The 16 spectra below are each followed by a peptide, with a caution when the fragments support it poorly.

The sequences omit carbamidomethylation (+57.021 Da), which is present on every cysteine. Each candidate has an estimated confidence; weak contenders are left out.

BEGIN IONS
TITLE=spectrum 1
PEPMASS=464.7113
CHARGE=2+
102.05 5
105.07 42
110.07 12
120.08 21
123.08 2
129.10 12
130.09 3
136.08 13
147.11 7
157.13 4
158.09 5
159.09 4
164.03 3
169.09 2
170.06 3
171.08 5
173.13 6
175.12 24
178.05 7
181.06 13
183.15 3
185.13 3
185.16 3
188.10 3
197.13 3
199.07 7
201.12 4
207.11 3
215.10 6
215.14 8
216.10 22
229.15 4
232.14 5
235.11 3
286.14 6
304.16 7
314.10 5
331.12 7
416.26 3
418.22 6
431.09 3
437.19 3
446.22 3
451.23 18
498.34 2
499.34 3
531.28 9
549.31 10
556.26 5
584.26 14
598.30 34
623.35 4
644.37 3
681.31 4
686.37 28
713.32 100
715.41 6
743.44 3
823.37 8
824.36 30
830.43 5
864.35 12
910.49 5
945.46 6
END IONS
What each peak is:
mz,ion
175.12,y1 +R
304.16,y2 +E
451.23,y3 +F
598.30,y4 +F
713.32,y5 +D
216.10,b2 +SQ
331.12,b3 +D
158.09,y1-NH3
823.37,y6-H2O
824.36,y6-NH3
199.07,b2-NH3
314.10,b3-NH3
188.10,a2
102.05,immonium E
120.08,immonium F
Plausible peptides:
1) SQDFFER (prob. 99%)
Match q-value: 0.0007; Observed mass: 927.408 Da; Order taken from the database: S1-Q2

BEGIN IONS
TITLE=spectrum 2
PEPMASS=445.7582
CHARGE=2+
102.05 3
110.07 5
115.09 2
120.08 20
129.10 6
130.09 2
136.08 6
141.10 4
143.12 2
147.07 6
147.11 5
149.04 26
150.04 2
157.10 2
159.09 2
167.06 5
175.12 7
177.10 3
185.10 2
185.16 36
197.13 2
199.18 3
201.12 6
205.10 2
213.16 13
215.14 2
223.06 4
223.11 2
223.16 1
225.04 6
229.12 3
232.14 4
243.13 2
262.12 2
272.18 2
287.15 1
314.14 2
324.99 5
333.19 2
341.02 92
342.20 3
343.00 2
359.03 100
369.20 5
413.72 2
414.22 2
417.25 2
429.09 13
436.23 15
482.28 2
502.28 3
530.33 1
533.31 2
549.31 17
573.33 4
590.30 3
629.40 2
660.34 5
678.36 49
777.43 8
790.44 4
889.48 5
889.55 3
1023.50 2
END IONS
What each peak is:
mz,ion
175.12,y1 +R
232.14,y2 +G
436.23,y4 +GF
549.31,y5 +L
678.36,y6 +E
777.43,y7 +V
213.16,b2 +LV
342.20,b3 +E
660.34,y6-H2O
185.16,a2
262.12,GFG internal
102.05,immonium E
120.08,immonium F
Plausible peptides:
1) LVELGFGR (prob. 98%)
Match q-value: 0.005; Observed mass: 889.502 Da; Order taken from the database: G5-F6

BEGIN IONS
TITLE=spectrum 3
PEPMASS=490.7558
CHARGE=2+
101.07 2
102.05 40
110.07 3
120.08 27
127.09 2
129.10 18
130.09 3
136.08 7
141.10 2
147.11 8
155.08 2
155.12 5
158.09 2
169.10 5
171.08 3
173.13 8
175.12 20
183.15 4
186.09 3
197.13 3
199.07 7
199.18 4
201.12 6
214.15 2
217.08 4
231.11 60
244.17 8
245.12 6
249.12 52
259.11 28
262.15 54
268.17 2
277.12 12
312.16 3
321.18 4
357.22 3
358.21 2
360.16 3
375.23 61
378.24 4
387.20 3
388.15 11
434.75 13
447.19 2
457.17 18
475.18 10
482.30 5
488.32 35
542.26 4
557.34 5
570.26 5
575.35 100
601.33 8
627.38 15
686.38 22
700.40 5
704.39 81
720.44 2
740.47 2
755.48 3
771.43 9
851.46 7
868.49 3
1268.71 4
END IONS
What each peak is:
mz,ion
175.12,y1 +R
262.15,y2 +S
375.23,y3 +I
488.32,y4 +L
575.35,y5 +S
704.39,y6 +E
851.46,y7 +F
277.12,b2 +EF
158.09,y1-NH3
245.12,y2-NH3
357.22,y3-H2O
358.21,y3-NH3
557.34,y5-H2O
686.38,y6-H2O
259.11,b2-H2O
388.15,b3-H2O
475.18,b4-H2O
102.05,a1
249.12,a2
173.13,SL-CO internal
199.07,ES-H2O internal
201.12,SL internal
217.08,ES internal
120.08,immonium F
Plausible peptides:
1) EFESLISR (prob. 99%)
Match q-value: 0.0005; Observed mass: 979.497 Da; Order taken from the database: none

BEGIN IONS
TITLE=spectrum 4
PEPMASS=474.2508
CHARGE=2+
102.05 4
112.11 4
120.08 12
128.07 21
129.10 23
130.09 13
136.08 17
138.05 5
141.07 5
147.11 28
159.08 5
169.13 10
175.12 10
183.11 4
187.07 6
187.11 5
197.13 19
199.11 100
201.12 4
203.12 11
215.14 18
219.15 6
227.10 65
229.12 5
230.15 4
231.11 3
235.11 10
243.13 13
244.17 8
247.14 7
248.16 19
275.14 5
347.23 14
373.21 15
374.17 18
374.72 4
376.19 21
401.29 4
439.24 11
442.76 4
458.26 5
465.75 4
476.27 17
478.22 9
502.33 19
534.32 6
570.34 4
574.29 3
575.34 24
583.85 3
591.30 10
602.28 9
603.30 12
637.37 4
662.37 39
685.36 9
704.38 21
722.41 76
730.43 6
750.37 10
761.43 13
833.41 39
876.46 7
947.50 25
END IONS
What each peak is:
mz,ion
175.12,y1 +R
401.29,y3 +LI
502.33,y4 +T
662.37,y5 +C
761.43,y6 +V
876.46,y7 +D
187.07,b2 +AD
159.08,a2
947.50,p
Plausible peptides:
1) ADVCTLIR (prob. 90%)
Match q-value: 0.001; Observed mass: 946.487 Da; Order taken from the database: none

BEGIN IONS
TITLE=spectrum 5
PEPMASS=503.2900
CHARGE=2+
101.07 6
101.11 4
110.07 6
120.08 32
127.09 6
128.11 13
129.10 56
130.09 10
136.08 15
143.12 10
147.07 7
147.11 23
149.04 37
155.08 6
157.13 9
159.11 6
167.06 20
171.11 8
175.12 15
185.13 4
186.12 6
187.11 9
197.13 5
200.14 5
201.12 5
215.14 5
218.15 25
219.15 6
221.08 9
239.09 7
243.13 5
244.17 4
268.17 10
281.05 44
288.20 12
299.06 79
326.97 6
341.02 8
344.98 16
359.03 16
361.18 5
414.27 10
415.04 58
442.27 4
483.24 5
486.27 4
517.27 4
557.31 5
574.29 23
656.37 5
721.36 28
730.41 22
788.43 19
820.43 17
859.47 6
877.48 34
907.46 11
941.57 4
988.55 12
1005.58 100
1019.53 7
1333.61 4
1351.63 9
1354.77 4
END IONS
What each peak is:
mz,ion
147.11,y1 +K
218.15,y2 +A
730.41,y7
877.48,y8 +F
788.43,b7
859.47,b8 +A
129.10,y1-H2O
130.09,y1-NH3
200.14,y2-H2O
201.12,y2-NH3
656.37,b6-NH3
101.11,a1
1005.58,p
120.08,immonium F
Plausible peptides:
1) KFGNLLDAK (prob. 99%)
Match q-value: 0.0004; Observed mass: 1004.565 Da; Order taken from the database: G3-D7

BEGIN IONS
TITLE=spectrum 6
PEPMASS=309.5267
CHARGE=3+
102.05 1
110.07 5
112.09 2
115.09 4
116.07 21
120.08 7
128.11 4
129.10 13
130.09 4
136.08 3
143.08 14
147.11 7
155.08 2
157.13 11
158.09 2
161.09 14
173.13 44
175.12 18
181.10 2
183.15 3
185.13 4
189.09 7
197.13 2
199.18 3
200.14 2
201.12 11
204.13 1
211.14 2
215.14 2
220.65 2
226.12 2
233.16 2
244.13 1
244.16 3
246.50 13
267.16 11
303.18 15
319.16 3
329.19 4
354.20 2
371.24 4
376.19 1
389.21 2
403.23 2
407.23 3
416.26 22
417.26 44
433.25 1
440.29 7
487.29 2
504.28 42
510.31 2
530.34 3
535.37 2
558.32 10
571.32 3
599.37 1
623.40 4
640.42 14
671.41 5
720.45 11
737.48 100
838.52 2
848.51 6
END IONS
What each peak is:
mz,ion
147.11,y1 +K
244.16,y2 +P
487.29,y4 +DK
558.32,y5 +A
671.41,y6 +I
185.13,b2 +LA
440.29,b5 +AIA
129.10,y1-H2O
130.09,y1-NH3
157.13,a2
Plausible peptides:
1) LAAIADKPK (prob. 90%)
2) STPLRPVR selected as M+1 (prob. 5%)
More than one peptide fits the precursor and some of the fragments.
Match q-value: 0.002; Observed mass: 925.558 Da; Order taken from the database: L1-A2, D6-K7

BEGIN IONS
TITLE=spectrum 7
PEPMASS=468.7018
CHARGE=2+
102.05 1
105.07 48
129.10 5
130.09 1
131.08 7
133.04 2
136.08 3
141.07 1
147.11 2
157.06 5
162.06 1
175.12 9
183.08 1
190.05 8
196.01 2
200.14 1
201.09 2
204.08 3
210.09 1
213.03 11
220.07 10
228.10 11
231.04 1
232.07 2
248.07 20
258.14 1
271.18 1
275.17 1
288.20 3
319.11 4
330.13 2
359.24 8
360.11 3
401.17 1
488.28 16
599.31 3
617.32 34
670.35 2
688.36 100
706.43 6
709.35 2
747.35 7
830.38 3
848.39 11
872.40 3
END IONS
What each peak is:
mz,ion
147.11,y1 +K
275.17,y2 +Q
747.35,y6
190.05,b1 +[Acetyl]-M[Oxidation]
129.10,y1-H2O
130.09,y1-NH3
258.14,y2-NH3
162.06,a1
102.05,immonium E
Plausible peptides:
1) [Acetyl]-M[Oxidation]DDEIQK (prob. 90%)
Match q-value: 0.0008; Observed mass: 935.389 Da; Order taken from the database: D2-I5

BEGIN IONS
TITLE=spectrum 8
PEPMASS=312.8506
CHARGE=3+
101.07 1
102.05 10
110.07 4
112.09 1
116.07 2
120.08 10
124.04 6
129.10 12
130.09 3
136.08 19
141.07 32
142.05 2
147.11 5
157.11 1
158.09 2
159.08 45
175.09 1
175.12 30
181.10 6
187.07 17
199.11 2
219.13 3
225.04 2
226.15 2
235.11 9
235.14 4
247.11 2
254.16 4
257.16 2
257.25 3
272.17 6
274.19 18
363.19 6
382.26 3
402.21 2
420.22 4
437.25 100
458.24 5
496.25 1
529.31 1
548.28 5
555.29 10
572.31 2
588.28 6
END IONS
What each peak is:
mz,ion
175.12,y1 +R
272.17,y2 +P
458.24,y4 +GE
555.29,y5 +P
254.16,b2 +RP
382.26,b3 +K
157.11,y1-H2O
158.09,y1-NH3
102.05,immonium E
112.09,immonium R-NH3
Plausible peptides:
1) RPKPGEPR (prob. 90%)
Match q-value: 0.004; Observed mass: 935.530 Da; Order taken from the database: R1-P2, G5-E6

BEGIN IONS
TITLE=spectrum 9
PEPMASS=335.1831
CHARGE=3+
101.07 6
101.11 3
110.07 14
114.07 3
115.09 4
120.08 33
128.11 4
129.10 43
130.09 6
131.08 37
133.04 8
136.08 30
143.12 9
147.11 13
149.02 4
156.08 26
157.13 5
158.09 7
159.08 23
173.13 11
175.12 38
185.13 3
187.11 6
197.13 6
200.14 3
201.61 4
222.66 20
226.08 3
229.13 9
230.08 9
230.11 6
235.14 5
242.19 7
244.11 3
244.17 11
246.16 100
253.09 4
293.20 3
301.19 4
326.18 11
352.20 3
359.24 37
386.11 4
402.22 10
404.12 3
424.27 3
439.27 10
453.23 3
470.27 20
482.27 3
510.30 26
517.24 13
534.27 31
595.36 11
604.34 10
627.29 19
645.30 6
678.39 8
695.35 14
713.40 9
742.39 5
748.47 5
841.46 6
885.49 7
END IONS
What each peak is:
mz,ion
175.12,y1 +R
246.16,y2 +A
359.24,y3 +L
242.19,b2 +KL
402.22,b3 +C
201.61,b3^2
517.24,b4 +D
645.30,b5 +Q
158.09,y1-NH3
229.13,y2-NH3
470.27,y4-NH3
627.29,b5-H2O
101.11,a1
404.12,CDQ internal
101.07,immonium Q
133.04,immonium C(cam)
Plausible peptides:
1) KLCDQLAR (prob. 99%)
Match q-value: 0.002; Observed mass: 1002.527 Da; Order taken from the database: K1-L2

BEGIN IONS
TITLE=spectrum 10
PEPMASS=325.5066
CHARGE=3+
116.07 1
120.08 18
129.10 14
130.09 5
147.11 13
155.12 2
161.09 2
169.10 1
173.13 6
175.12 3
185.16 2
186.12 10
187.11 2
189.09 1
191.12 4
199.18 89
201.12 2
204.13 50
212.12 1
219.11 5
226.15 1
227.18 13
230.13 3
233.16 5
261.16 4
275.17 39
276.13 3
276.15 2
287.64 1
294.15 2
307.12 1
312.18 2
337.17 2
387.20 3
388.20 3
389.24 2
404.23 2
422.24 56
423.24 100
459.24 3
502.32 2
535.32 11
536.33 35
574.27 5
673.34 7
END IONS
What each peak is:
mz,ion
175.12,y1 +R
312.18,y2 +H
459.24,y3 +F
230.13,y3^2
574.27,y4 +D
287.64,y4^2
673.34,y5 +V
337.17,y5^2
189.09,b2 +TS
161.09,a2
120.08,immonium F
Plausible peptides:
1) TSIVDFHR (prob. 90%)
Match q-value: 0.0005; Observed mass: 973.498 Da; Order taken from the database: T1-S2

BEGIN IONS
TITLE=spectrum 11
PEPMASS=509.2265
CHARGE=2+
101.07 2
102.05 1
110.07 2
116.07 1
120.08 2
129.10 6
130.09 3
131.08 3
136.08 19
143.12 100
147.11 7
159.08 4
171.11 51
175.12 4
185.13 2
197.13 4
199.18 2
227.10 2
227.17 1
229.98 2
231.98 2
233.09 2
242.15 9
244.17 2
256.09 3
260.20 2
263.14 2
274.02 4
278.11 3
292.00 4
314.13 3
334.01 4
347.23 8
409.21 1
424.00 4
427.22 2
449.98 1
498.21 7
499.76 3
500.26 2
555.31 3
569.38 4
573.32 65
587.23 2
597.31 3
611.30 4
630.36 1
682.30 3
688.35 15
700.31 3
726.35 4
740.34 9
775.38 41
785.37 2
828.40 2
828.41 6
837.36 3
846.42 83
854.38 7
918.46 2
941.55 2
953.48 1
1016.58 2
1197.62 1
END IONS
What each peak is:
mz,ion
175.12,y1 +R
498.21,y3 +CY
611.30,y4 +L
740.34,y5 +E
854.38,y6 +N
278.11,b2 +YN
837.36,y6-NH3
102.05,immonium E
136.08,immonium Y
Plausible peptides:
1) YNELCYR (prob. 90%)
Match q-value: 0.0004; Observed mass: 1016.438 Da; Order taken from the database: C5-Y6

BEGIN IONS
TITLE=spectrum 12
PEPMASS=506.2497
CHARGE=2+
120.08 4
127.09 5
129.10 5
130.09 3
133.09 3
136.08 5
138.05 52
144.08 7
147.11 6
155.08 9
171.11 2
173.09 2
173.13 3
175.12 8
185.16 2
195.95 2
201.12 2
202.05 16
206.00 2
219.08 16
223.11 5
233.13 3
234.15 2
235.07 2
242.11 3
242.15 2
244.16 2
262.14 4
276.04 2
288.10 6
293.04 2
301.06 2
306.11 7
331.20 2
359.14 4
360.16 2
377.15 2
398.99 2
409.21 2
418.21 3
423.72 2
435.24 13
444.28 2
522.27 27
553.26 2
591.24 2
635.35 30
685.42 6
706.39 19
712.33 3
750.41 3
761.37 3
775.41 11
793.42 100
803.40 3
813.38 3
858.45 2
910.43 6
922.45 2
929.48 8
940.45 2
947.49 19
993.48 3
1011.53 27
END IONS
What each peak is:
mz,ion
175.12,y1 +R
435.24,y3 +PY
522.27,y4 +S
635.35,y5 +L
706.39,y6 +A
793.42,y7 +S
940.45,y8 +M[Oxidation]
219.08,b2 +AM[Oxidation]
306.11,b3 +S
377.15,b4 +A
418.21,y3-NH3
775.41,y7-H2O
922.45,y8-H2O
155.08,b2-CH4SO
242.11,b3-CH4SO
288.10,b3-H2O
359.14,b4-H2O
173.13,LS-CO internal
201.12,LS internal
235.07,M[Oxidation]S internal
136.08,immonium Y
Plausible peptides:
1) AM[Oxidation]SALSPYR (prob. 99%)
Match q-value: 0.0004; Observed mass: 1010.485 Da; Order taken from the database: P7-Y8

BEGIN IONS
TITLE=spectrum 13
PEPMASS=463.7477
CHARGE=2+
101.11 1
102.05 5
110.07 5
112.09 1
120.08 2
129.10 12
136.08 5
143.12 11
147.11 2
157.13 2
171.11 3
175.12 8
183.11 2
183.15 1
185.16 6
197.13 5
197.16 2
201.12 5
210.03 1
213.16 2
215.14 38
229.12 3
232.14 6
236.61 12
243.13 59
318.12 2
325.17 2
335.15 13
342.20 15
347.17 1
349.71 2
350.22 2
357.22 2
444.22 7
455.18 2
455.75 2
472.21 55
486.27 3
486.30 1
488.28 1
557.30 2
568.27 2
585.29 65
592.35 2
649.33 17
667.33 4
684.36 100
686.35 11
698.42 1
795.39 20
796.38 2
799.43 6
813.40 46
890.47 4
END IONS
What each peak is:
mz,ion
175.12,y1 +R
335.15,y2 +C
472.21,y3 +H
585.29,y4 +L
684.36,y5 +V
813.40,y6 +E
243.13,b2 +IE
342.20,b3 +V
592.35,b5 +LH
318.12,y2-NH3
455.18,y3-NH3
568.27,y4-NH3
667.33,y5-NH3
795.39,y6-H2O
796.38,y6-NH3
215.14,a2
185.16,VL-CO internal
201.12,EV-CO internal
213.16,VL internal
229.12,EV internal
350.22,VLH internal
102.05,immonium E
110.07,immonium H
112.09,immonium R-NH3
Plausible peptides:
1) IEVLHCR (prob. 65%)
2) IELVHCR (prob. 10%)
These differ by one swap of neighbours.
Observed mass: 925.481 Da

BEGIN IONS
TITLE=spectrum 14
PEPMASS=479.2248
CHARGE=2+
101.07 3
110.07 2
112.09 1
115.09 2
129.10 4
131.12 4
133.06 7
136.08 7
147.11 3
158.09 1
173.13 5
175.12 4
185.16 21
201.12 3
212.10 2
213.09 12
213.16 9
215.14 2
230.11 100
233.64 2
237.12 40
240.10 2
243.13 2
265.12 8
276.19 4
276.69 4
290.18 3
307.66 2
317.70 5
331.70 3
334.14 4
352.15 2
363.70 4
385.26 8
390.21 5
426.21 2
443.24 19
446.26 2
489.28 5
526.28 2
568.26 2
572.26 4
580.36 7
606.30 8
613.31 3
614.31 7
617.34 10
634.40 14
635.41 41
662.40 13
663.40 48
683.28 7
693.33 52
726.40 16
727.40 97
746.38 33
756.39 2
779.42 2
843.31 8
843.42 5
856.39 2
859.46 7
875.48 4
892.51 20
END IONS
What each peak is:
mz,ion
175.12,y1 +R
443.24,y4 +PNG
606.30,y5 +Y
693.33,y6 +S
856.39,y7 +Y
265.12,b2 +TY
352.15,b3 +S
158.09,y1-NH3
426.21,y4-NH3
334.14,b3-H2O
237.12,a2
112.09,immonium R-NH3
136.08,immonium Y
Plausible peptides:
1) TYSYPNGR (prob. 99%)
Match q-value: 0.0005; Observed mass: 956.435 Da; Order taken from the database: P5-G7

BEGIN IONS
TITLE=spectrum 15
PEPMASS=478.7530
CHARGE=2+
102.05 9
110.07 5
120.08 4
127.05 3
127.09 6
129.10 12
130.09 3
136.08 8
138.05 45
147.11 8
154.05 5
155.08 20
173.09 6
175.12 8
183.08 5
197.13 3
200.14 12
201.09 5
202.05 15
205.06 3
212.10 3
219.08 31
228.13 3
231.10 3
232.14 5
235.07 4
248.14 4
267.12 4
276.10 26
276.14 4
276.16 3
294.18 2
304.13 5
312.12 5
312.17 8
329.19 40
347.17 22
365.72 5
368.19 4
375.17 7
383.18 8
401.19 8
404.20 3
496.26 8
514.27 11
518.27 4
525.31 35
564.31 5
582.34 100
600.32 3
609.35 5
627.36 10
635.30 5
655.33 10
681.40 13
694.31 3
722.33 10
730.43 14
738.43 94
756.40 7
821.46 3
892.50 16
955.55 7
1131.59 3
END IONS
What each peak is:
mz,ion
175.12,y1 +R
232.14,y2 +G
329.19,y3 +P
525.31,y5 +PV
582.34,y6 +G
681.40,y7 +V
738.43,y8 +G
219.08,b2 +AM[Oxidation]
276.10,b3 +G
375.17,b4 +V
312.17,y3-NH3
821.46,y9-CH4SO
155.08,b2-CH4SO
212.10,b3-CH4SO
368.19,b5-CH4SO
564.31,b7-CH4SO
347.17,a4
197.13,PV internal
205.06,M[Oxidation]G internal
294.18,PVP internal
304.13,M[Oxidation]GV internal
Plausible peptides:
1) AM[Oxidation]GVGPVPGR (prob. 99%)
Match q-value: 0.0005; Protein match: Zinc finger CCCH domain-containing protein 14 (LOC107769987, A0A1S3XYD3); Protein positions: 138-147; Observed mass: 955.491 Da; Order taken from the database: A1-M2, P6-V7

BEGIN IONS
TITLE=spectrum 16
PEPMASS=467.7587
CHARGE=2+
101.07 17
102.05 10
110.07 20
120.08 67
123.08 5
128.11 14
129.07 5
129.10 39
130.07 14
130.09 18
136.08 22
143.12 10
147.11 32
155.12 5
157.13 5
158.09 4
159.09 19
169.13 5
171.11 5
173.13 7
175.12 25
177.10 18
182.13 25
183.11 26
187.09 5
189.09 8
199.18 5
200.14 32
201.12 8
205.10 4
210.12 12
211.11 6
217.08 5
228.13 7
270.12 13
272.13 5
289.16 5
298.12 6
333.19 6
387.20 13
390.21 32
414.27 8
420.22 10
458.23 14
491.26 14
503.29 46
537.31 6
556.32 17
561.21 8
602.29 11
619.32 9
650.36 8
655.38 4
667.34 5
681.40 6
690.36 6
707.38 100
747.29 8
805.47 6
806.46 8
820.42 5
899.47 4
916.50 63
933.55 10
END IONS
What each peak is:
mz,ion
175.12,y1 +R
289.16,y2 +N
390.21,y3 +T
503.29,y4 +L
650.36,y5 +F
707.38,y6 +G
806.46,y7 +V
228.13,b2 +QV
158.09,y1-NH3
272.13,y2-NH3
690.36,y6-NH3
210.12,b2-H2O
211.11,b2-NH3
101.07,a1
200.14,a2
120.08,immonium F
Plausible peptides:
1) QVGFLTNR (prob. 99%)
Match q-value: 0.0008; Observed mass: 933.503 Da; Order taken from the database: none

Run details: The sample under study is from Nicotiana benthamiana. The study isolates plant Cajal bodies from Nicotiana benthamiana leaves by fluorescence-activated nuclei and particle sorting of coilin-GFP-labelled particles and profiles them by label-free proteomics against nuclear input and negative-control samples. TurboID proximity labelling with Cajal body proteins as baits, against free TurboID, complements the isolated proteome. The deposited runs are search-engine peak list partitions, each pooling spectra from all samples of one experiment. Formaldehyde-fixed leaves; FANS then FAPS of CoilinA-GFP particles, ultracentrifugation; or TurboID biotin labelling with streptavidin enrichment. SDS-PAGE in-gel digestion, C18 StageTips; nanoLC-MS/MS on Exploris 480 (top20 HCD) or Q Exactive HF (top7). The protease here was trypsin. Multiply charged fragments may be listed at their singly charged m/z, since the data were charge-deconvoluted.